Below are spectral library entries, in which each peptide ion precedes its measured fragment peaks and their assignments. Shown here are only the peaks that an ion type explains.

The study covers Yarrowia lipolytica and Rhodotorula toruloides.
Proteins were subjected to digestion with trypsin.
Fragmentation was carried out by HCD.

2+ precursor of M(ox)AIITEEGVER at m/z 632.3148
```text
• 155.082;26 "b2-CH4SO"
• 175.119;87 "y1"
• 191.084;219 "a2"
• 219.079;383 "b2"
• 268.166;83 "b3-CH4SO"
• 304.168;109 "a3"
• 332.164;655 "b3"
• 445.248;48 "b4"
• 460.251;81 "y4"
• 523.283;22 "y9++"
• 589.296;97 "y5"
• 600.318;107 "precursor-CH4SO++"
• 718.338;121 "y6"
• 819.385;613 "y7"
• 932.469;1000 "y8"
• 1045.553;328 "y9"
• 1116.586;73 "y10"
```
Estimated confidence: 0.99

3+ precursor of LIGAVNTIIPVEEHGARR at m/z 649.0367
```text
• 143.118;17 "int(IG-CO)"
• 171.113;77 "int(IG)"
• 175.119;20 "y1"
• 199.180;271 "a2"
• 227.176;52 "b2"
• 228.134;17 "int(GAV)"
• 242.150;21 "int(IGA)"
• 284.197;54 "b3"
• 327.239;21 "a4"
• 341.218;33 "int(IGAV)"
• 355.235;36 "b4"
• 454.306;11 "b5"
• 525.776;48 "y9++"
• 582.320;71 "y10++"
• 596.341;22 "y5"
• 638.862;80 "y11++"
• 689.384;91 "y12++"
• 725.378;11 "y6"
• 737.402;16 "y13-H2O++"
• 737.893;39 "y13-NH3++"
• 746.407;304 "y13++"
• 786.933;14 "y14-H2O++"
• 795.941;217 "y14++"
• 831.460;66 "y15++"
• 850.967;41 "y16-H2O++"
• 851.459;64 "y16-NH3++"
• 859.970;1000 "y16++"
• 916.512;57 "y17++"
• 1033.516;32 "y9-NH3"
• 1050.542;40 "y9"
• 1163.625;12 "y10"
```
Estimated confidence: 0.99

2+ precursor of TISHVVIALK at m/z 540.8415
```text
• 110.070;48 "imm H"
• 129.101;100 "y1-H2O"
• 130.085;75 "y1-NH3"
• 147.112;224 "y1"
• 187.143;797 "a2"
• 197.102;22 "int(SH-CO)"
• 215.138;214 "b2"
• 225.097;89 "int(SH)"
• 237.133;14 "int(HV)"
• 242.186;16 "y2-H2O"
• 260.196;94 "y2"
• 302.170;43 "b3"
• 324.165;47 "int(SHV)"
• 331.233;86 "y3"
• 383.264;13 "int(VVIA)"
• 390.259;217 "y7++"
• 411.236;38 "a4"
• 421.218;29 "b4-H2O"
• 423.233;42 "int(SHVV)"
• 424.771;46 "y8-H2O++"
• 433.775;1000 "y8++"
• 439.229;76 "b4"
• 444.317;67 "y4"
• 490.317;108 "y9++"
• 510.303;28 "a5"
• 531.836;151 "precursor-H2O++"
• 538.297;117 "b5"
• 543.385;156 "y5"
• 619.353;19 "b6-H2O"
• 637.364;111 "b6"
• 642.453;234 "y6"
• 750.448;95 "b7"
• 779.512;156 "y7"
• 793.494;12 "a8"
• 803.476;27 "b8-H2O"
• 821.485;210 "b8"
• 848.532;20 "y8-H2O"
• 866.543;901 "y8"
• 916.559;17 "b9-H2O"
• 934.570;90 "b9"
• 979.623;12 "y9"
```
Estimated confidence: 0.99

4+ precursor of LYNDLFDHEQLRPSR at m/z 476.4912
```text
• 110.070;42 "imm H"
• 120.080;59 "imm F"
• 136.075;655 "imm Y"
• 175.118;68 "y1"
• 202.081;50 "int(ND-CO)"
• 230.076;148 "int(ND)"
• 249.158;483 "a2"
• 250.117;18 "int(YN-CO)"
• 270.191;25 "int(LR)"
• 277.153;84 "b2"
• 278.113;72 "int(YN)"
• 341.520;54 "y8+++"
• 343.160;102 "int(NDL)"
• 359.203;37 "y3"
• 378.725;39 "y6++"
• 379.863;24 "y9+++"
• 393.139;124 "int(YND)"
• 428.885;96 "y10+++"
• 443.247;76 "y7++"
• 466.580;211 "y11+++"
• 472.236;16 "precursor-NH3++++"
• 503.265;32 "y8-NH3++"
• 504.922;202 "y12+++"
• 506.224;34 "b4"
• 508.251;86 "int(HEQL)"
• 511.777;558 "y8++"
• 542.937;1000 "y13+++"
• 560.286;28 "y9-H2O++"
• 560.777;35 "y9-NH3++"
• 569.291;440 "y9++"
• 597.291;898 "y14+++"
• 633.821;47 "y10-H2O++"
• 634.313;58 "y10-NH3++"
• 642.825;960 "y10++"
• 690.362;22 "y11-H2O++"
• 690.853;31 "y11-NH3++"
• 699.367;495 "y11++"
• 747.875;20 "y12-H2O++"
• 748.367;60 "b6-H2O"
• 756.880;443 "y12++"
• 805.391;38 "y13-NH3++"
• 813.901;218 "y13++"
```
Estimated confidence: 0.99

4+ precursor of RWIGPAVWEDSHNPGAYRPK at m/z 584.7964
```text
• 110.071;32 "imm H"
• 136.076;16 "imm Y"
• 159.092;290 "imm W"
• 225.101;15 "int(SH)"
• 244.165;22 "y2"
• 252.110;18 "int(HN)"
• 257.151;21 "b4++"
• 286.155;22 "int(VW)"
• 288.135;15 "int(WE-CO)"
• 305.677;54 "b5++"
• 316.129;21 "int(WE)"
• 340.124;16 "int(DSH)"
• 341.196;57 "b6++"
• 390.731;25 "b7++"
• 394.726;72 "y7++"
• 454.169;35 "int(DSHN)"
• 456.275;20 "b3"
• 469.170;15 "int(EDSH)"
• 483.769;49 "b8++"
• 513.295;289 "b4"
• 519.581;112 "y13+++"
• 520.275;46 "y9++"
• 552.598;23 "y14+++"
• 563.331;70 "y4"
• 563.794;93 "y10++"
• 612.793;35 "y11-NH3++"
• 621.308;222 "y11++"
• 634.367;65 "y5"
• 653.391;97 "a6"
• 676.824;109 "y12-H2O++"
• 681.386;700 "b6"
• 685.829;512 "y12++"
• 691.387;44 "y6"
• 752.459;175 "a7"
• 769.866;30 "y13-H2O++"
• 770.354;103 "y13-NH3++"
• 774.870;54 "b13++"
• 778.870;1000 "y13++"
• 780.455;559 "b7"
• 788.444;359 "y7"
• 819.389;18 "y14-H2O++"
• 828.406;187 "y14++"
• 863.922;81 "y15++"
• 902.491;98 "y8"
• 940.957;16 "y17++"
• 966.528;47 "b8"
• 1039.546;22 "y9"
```
Estimated confidence: 0.99

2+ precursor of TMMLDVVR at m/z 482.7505
```text
• 175.118;36 "y1"
• 205.099;489 "a2"
• 233.094;233 "b2"
• 235.092;20 "int(MM-CO)"
• 263.087;11 "int(MM)"
• 274.186;16 "y2"
• 360.157;14 "int(MLD)"
• 364.136;43 "b3"
• 366.706;19 "y6++"
• 373.255;80 "y3"
• 432.227;12 "y7++"
• 473.745;11 "precursor-H2O++"
• 488.282;170 "y4"
• 601.366;329 "y5"
• 715.377;10 "y6-NH3"
• 732.406;1000 "y6"
• 863.444;49 "y7"
```
Estimated confidence: 0.99